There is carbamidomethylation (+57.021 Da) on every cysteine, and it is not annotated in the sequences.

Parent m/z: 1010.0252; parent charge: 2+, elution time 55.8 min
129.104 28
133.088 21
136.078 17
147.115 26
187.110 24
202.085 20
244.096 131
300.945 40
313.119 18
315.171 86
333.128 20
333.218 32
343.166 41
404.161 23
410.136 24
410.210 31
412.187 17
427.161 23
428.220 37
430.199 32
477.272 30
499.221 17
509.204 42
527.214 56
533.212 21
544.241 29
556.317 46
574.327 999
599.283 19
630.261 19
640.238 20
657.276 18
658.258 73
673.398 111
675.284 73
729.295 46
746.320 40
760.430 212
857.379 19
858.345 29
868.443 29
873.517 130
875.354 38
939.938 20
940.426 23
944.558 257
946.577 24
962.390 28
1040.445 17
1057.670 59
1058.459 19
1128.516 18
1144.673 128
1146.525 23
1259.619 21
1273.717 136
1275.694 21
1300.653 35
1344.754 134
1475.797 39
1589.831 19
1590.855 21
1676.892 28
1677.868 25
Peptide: AGDVSNMAESIALSVPGSSVK
Confidence: 99%
Other candidates: none found
Mods: none
Elemental formula: C84H143N23O32S
Calculated mass: 2017.9990 Da
Explained intensity: 82%
Bonds covered: 15 of 20
Explained peaks: 147.115 -> y1; 333.218 -> y3; 477.272 -> y5; 574.327 -> y6; 673.398 -> y7; 760.430 -> y8; 873.517 -> y9; 944.558 -> y10; 1144.673 -> y12; 1273.717 -> y13; 1344.754 -> y14; 1475.797 -> y15; 1589.831 -> y16; 244.096 -> b3; 343.166 -> b4; 430.199 -> b5; 544.241 -> b6; 675.284 -> b7; 746.320 -> b8; 1146.525 -> b12; 1259.619 -> b13; 129.104 -> y1-H2O; 556.317 -> y6-H2O; 412.187 -> b5-H2O; 527.214 -> b6-NH3; 657.276 -> b7-H2O; 658.258 -> b7-NH3; 729.295 -> b8-NH3; 858.345 -> b9-NH3; 1058.459 -> b11-NH3; 1128.516 -> b12-H2O; 315.171 -> a4; 187.110 -> int VS; 202.085 -> int SN; 333.128 -> int SNM; 428.220 -> int PGSSV

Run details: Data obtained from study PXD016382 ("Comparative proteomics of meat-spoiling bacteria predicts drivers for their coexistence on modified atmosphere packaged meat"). Experimental condition: material: bacterial cells; medium: meat simulation medium; time: exponential growth phase. Enzyme: trypsin. Which instrument and fragmentation? Q Exactive HF-X and HCD.